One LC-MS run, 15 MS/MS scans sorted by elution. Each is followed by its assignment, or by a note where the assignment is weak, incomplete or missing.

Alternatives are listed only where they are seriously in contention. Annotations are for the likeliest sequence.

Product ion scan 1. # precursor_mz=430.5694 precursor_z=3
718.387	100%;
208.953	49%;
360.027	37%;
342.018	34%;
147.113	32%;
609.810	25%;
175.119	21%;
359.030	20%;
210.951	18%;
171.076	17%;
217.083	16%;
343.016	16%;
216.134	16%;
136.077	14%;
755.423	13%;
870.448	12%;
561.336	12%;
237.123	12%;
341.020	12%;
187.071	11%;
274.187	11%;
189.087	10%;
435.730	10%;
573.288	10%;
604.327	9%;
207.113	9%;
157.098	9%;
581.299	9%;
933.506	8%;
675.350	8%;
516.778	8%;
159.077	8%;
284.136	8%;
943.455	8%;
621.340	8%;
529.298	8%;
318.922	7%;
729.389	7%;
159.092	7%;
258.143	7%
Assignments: 147.113 y1, 573.288 b5, 604.327 y5, 581.299 y10^2, 933.506 y8, 516.778 y9^2, 258.143 b2
Top candidate: KEVESLNETLK - 90%
Mods: none; Matched intensity: 13%; Order not fixed by the main ion series: E4-S5, N7-L10

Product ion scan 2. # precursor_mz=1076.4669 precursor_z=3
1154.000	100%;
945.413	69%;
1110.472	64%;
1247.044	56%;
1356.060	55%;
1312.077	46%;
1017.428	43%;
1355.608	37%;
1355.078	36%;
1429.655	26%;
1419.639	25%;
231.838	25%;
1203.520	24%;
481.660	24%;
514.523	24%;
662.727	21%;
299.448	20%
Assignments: 1154.000 y23^2, 945.413 y18^2, 1110.472 y22^2, 1247.044 y25^2, 1017.428 y20^2, 1355.078 y27^2, 1203.520 y24^2
Top candidate: VGFSQSESVSGEGSPSPEEEEEGSGEGASSRR - 60%; else another sequence or form - 40%

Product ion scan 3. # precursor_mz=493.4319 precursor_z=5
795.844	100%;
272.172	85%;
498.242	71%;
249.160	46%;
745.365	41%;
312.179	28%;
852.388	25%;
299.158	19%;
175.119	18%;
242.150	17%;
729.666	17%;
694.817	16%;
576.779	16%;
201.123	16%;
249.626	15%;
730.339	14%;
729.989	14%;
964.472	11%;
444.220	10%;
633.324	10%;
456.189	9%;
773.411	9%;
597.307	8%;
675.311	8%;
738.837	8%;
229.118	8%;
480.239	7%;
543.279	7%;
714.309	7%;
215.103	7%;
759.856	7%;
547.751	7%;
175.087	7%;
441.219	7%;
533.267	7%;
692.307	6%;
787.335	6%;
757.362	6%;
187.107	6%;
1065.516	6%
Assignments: 498.242 y4, 249.160 a2, 312.179 y2, 299.158 y5^2, 175.119 y1, 729.666 y17^3, 249.626 y4^2, 597.307 y5, 675.311 y16^3, 441.219 y3
Top candidate: YIYNREEYVRYDSDVGEHR - 90%
Mods: none; Matched intensity: 32%; Order not fixed by the main ion series: Y1-I2, N4-D14

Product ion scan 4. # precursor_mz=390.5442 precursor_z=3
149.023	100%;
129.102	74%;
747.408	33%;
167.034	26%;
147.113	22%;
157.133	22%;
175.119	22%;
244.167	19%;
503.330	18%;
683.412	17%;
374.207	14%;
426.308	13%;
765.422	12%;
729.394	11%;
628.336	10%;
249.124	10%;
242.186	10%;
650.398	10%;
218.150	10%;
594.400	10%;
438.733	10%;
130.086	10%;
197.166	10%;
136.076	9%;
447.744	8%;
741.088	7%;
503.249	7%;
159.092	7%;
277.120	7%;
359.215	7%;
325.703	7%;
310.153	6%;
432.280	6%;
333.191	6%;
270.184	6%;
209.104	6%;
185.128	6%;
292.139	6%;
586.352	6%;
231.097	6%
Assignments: 129.102 y1-H2O, 747.408 b7, 147.113 y1, 374.207 b7^2, 729.394 b7-H2O, 628.336 b6-H2O, 242.186 b2, 438.733 b8^2, 130.086 y1-NH3, 503.249 b9-H2O^2, 310.153 y8^3
Top candidate: KLAEFGTEFK - 90%
Mods: none; Matched intensity: 34%; Order not fixed by the main ion series: K1-L2, A3-T7

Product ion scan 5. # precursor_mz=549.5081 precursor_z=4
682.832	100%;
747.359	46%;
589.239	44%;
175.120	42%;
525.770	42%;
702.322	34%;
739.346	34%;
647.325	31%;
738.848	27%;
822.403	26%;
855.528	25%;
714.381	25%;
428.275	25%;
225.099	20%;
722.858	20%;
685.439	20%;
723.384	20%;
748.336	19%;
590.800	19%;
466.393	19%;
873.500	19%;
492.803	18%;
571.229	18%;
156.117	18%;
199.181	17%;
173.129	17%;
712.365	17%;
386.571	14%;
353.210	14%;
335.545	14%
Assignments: 682.832 y11^2, 747.359 y12^2, 589.239 b5, 175.120 y1, 525.770 y8^2, 702.322 b6, 739.346 y12-NH3^2 isotope, 647.325 y10^2, 738.848 y12-NH3^2, 225.099 b2, 571.229 b5-H2O, 353.210 y5^2
Top candidate: SHYSNIEANESEEVRQFR - 90%
Mods: none; Matched intensity: 56%; Order not fixed by the main ion series: S1-H2, Y3-N5, N9-E10, S11-E13, V14-F17

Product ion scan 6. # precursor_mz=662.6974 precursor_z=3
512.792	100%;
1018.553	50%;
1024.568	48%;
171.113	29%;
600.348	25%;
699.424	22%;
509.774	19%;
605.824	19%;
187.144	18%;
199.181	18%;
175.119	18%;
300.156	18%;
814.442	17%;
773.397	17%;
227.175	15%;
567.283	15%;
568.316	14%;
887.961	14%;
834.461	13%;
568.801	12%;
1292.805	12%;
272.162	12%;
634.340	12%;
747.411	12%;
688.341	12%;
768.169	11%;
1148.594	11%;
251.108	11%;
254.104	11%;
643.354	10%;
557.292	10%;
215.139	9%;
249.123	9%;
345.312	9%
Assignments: 1018.553 y9, 600.348 y5, 509.774 y9^2, 199.181 a2, 175.119 y1, 773.397 y14^2, 227.175 b2, 567.283 y10^2, 834.461 y7, 272.162 internal TLG, 688.341 y12^2
Top candidate: ILTLGLNQDPSPHPNTLR - 90%
Mods: none; Matched intensity: 33%; Order not fixed by the main ion series: T3-L4, G5-L6, N7-Q8, P10-S11, P12-H13, P14-L17

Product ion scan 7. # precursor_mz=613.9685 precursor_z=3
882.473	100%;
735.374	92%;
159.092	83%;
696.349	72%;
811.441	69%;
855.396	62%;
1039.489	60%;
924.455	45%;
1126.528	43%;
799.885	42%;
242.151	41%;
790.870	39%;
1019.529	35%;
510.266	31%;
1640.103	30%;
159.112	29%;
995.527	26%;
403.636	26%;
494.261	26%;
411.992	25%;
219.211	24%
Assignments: 882.473 y8, 811.441 y7, 855.396 y15-NH3^2, 799.885 y14^2, 242.151 b2, 790.870 y14-H2O^2, 1019.529 y9, 510.266 y9^2, 494.261 y4
Top candidate: LQEEASYHAFGIFAEK - 90%
Mods: none; Matched intensity: 44%; Order not fixed by the main ion series: L1-Q2, E3-Y7, F10-I12, F13-K16

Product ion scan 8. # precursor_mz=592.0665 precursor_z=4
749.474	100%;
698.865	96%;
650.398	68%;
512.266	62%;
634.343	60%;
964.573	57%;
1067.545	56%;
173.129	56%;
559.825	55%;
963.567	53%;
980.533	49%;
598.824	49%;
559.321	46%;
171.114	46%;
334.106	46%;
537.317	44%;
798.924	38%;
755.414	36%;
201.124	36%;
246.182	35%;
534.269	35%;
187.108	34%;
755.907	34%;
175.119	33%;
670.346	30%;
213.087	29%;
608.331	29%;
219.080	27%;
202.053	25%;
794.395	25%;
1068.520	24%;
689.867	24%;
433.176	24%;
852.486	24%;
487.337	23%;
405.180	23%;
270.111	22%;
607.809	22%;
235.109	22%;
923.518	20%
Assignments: 698.865 y13^2, 512.266 y4, 634.343 y12^2, 598.824 y11^2, 798.924 y15^2, 755.414 y14^2, 187.108 b2, 670.346 b7, 608.331 y5-NH3, 689.867 y13-H2O^2
Top candidate: VSVATPDVSLEASEGAVKLPHMK - 90%
Mods: none; Matched intensity: 28%; Order not fixed by the main ion series: V1-S2, V3-D7, S13-L19, P20-K23

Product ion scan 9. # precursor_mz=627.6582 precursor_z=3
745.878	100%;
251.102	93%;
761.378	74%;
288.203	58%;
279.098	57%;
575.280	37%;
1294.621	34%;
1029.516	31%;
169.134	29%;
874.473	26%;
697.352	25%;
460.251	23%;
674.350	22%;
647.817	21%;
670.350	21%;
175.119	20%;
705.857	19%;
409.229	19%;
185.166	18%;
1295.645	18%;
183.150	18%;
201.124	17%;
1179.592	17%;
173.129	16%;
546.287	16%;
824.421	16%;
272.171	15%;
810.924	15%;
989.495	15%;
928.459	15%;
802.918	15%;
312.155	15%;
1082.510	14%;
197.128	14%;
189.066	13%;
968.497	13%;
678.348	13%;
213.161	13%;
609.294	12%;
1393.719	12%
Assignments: 745.878 y14^2, 761.378 y7, 288.203 y2, 575.280 y5, 874.473 y8, 460.251 y4, 674.350 y6, 175.119 y1, 989.495 b9-H2O, 678.348 b6
Top candidate: FKDLSSIDTLSVDGDIR - 99%
Mods: none; Matched intensity: 37%; Order not fixed by the main ion series: F1-D3, L4-S6, I7-T9, G14-D15

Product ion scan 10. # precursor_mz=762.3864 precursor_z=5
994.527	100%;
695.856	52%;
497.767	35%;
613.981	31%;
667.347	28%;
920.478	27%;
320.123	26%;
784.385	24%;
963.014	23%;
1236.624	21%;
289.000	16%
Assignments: 994.527 y9, 695.856 y14^2, 497.767 y9^2, 667.347 y13^2, 320.123 b3, 784.385 y7, 1236.624 y12
Top candidate: GDFFPPERPQQLPHGLGGIGM[Oxidation]GLGPGGQPIDANHLSK - 60%; else another sequence or form - 40%

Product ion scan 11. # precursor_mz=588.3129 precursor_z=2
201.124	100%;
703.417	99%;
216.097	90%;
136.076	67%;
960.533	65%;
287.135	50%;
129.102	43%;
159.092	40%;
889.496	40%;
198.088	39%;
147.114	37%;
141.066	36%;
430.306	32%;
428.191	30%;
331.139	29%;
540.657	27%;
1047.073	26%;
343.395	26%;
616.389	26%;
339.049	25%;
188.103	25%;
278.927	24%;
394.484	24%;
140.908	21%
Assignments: 703.417 y6, 216.097 b2, 960.533 y8, 287.135 b3, 129.102 y1-H2O, 159.092 Imm-W, 889.496 y7, 198.088 b2-H2O, 147.114 y1, 430.306 y4, 331.139 internal SWG, 616.389 y5, 188.103 a2
Top candidate: TNAWSWGILK - 99%
Mods: none; Matched intensity: 60%; Order not fixed by the main ion series: T1-N2, G7-L9

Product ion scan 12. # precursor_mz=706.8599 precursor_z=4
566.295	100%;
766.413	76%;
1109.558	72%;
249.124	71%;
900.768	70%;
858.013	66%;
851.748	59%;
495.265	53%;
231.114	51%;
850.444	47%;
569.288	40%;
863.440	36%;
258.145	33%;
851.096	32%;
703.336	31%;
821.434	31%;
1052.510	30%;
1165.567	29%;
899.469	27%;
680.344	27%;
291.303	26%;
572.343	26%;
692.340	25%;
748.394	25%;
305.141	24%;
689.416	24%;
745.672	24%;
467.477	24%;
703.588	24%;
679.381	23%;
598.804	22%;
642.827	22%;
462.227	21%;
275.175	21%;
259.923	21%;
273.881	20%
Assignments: 566.295 y5, 766.413 y7, 1109.558 y10, 249.124 a2, 495.265 y4, 258.145 y2-NH3, 821.434 y15^2, 1165.567 b11-H2O, 748.394 y7-H2O, 679.381 y6, 462.227 b9-H2O^2, 275.175 y2
Top candidate: EFGGGHIKDELFGTVKDDLSLAGYQK - 90%
Mods: none; Matched intensity: 41%; Order not fixed by the main ion series: E1-L11, F12-K16, D17-L19, G23-Y24, Q25-K26

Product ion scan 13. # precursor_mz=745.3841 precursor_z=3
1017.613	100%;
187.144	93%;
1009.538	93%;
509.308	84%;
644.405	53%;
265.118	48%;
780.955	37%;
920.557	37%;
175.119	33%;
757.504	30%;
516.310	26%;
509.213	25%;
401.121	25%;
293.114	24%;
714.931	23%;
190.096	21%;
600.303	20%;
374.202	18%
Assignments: 1017.613 y8, 509.308 y8^2, 644.405 y5, 265.118 a2, 920.557 y7, 175.119 y1, 757.504 y6, 516.310 y4, 293.114 b2
Top candidate: YEEDKFYLEPYLKEVIR - 90%
Mods: none; Matched intensity: 55%; Order not fixed by the main ion series: Y1-E2, E3-E9, E14-I16

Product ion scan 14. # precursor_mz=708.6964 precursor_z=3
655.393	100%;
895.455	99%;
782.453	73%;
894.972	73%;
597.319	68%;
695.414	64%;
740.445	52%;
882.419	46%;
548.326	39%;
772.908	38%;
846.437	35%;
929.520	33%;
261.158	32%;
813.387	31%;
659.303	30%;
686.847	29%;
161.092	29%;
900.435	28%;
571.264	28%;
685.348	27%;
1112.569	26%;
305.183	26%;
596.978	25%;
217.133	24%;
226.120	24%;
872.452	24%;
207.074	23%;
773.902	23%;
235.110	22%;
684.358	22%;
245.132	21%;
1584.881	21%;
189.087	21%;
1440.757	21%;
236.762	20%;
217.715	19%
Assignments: 894.972 y15^2, 772.908 y13^2, 846.437 y14^2, 161.092 a2, 305.183 y3, 596.978 y15^3, 189.087 b2
Top candidate: STFPFLESLRDHEFITGK - 90%
Mods: none; Matched intensity: 19%; Order not fixed by the main ion series: S1-T2, L6-I15, T16-K18

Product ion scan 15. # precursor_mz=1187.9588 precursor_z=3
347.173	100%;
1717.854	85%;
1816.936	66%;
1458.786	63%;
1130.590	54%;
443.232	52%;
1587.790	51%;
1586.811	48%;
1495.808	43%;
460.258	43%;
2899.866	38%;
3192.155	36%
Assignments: 347.173 b3, 1717.854 y17, 1816.936 y18, 1130.590 y10, 443.232 b4-NH3, 1586.811 y16, 460.258 b4
Top candidate: QFALLFGVDEQLLSALVMGATGAVGSTYNYLGKK - 60%; else another sequence or form - 40%

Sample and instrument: This one is from Mus musculus. Proteolysis: trypsin. Setup: Orbitrap Exploris 480, HCD.